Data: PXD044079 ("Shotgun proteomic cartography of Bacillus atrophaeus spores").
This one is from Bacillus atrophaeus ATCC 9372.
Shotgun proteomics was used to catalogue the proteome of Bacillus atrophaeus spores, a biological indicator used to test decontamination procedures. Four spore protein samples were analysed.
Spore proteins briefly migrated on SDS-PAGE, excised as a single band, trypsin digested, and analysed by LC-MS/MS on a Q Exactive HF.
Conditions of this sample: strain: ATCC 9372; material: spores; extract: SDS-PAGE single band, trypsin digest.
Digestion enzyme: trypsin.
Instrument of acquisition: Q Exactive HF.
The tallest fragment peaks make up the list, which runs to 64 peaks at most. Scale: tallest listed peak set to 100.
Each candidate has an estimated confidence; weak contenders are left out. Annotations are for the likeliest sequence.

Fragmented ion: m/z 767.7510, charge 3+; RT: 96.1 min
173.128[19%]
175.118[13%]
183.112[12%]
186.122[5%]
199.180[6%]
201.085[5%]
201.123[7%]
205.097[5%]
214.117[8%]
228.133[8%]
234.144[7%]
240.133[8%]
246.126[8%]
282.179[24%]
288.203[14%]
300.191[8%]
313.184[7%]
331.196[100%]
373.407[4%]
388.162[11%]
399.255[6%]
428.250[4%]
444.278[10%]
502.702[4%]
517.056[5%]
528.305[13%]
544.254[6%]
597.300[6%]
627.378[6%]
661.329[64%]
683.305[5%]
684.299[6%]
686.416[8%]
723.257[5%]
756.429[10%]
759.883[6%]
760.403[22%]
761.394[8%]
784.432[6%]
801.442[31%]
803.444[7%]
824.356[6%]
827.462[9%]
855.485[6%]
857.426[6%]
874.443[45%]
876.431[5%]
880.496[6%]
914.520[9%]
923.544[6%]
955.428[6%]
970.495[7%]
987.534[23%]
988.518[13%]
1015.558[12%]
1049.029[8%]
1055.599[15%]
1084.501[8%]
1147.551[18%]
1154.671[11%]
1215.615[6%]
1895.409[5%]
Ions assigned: y2 +SK (234.144), y3 +P (331.196), y4 +I (444.278), y6 +GC[Carbamidomethyl] (661.329), y7 +V (760.403), y8 +N (874.443), y9 +L (987.534), y10 +C[Carbamidomethyl] (1147.551), b2 +VT (201.123), b3 +V (300.191), b4 +V (399.255), b5 +E (528.305), b11 (1055.599), b12 +V (1154.671), y3-H2O (313.184), y8-NH3 (857.426), y9-NH3 (970.495), b2-H2O (183.112), b3-H2O (282.179), b9-H2O (923.544), a2 (173.128), int(NV-CO) (186.122), int(NV) (214.117), int(LN) (228.133), int(C[Carbamidomethyl]LN) (388.162), int(VEKA) (428.250)
Peptide candidates: {"VTVVEKATLGGVC[Carbamidomethyl]LNVGC[Carbamidomethyl]IPSK": 0.99}
Mods: carbamidomethylation on C13 and carbamidomethylation on C18; Elemental formula: C99H173N27O31S2; Monoisotopic mass: 2300.2232 Da; Mass error: +3.4 ppm; Matched intensity: 63%; Bonds covered: 13 of 21; Source protein: Dihydrolipoyl dehydrogenase (BATR1942_05075, A0ABM5LVS4); Residues: 35-56; Precursor neutral mass: 2300.231 Da